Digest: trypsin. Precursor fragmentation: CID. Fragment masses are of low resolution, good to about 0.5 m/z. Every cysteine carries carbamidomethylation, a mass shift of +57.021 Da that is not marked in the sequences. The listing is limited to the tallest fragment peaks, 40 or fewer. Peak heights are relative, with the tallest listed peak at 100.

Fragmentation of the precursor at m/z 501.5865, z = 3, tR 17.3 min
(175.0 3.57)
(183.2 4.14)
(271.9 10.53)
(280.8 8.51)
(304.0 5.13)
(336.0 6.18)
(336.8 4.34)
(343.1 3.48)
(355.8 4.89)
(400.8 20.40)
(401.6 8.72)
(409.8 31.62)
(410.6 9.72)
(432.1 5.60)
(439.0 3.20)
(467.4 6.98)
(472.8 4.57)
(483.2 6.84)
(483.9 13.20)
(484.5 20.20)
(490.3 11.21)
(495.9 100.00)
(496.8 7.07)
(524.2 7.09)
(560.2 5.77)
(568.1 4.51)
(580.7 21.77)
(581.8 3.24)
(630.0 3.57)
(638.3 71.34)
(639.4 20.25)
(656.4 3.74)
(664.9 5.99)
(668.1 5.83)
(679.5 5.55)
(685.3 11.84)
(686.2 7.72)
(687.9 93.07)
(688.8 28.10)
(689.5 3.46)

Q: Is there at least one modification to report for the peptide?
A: No, nothing to report.

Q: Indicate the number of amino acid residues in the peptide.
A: 12 residues long.

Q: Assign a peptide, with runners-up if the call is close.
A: KVDINDEEQKER (firm)

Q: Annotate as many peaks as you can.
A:
495.9	precursor-H2O^3+
687.9	y_11^2+
638.3	y_10^2+
409.8	y_6^2+
580.7	y_9^2+
400.8	b_10^3+ or y_6-H2O^2+
685.3	b_6
280.8	y_4^2+
524.2	y_8^2+
467.4	y_7^2+
664.9	b_11^2+
560.2	y_4
432.1	y_3
304.0	y_2
175.0	y_1
689.5	y_5

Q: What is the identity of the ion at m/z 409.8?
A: The peak at m/z 409.8 is y_6^2+: the last 6 residues (EEQKER), charge 2+.

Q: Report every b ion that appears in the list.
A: b6 and b11.

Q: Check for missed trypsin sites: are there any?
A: Number missed: 2, directly after K1 and K10.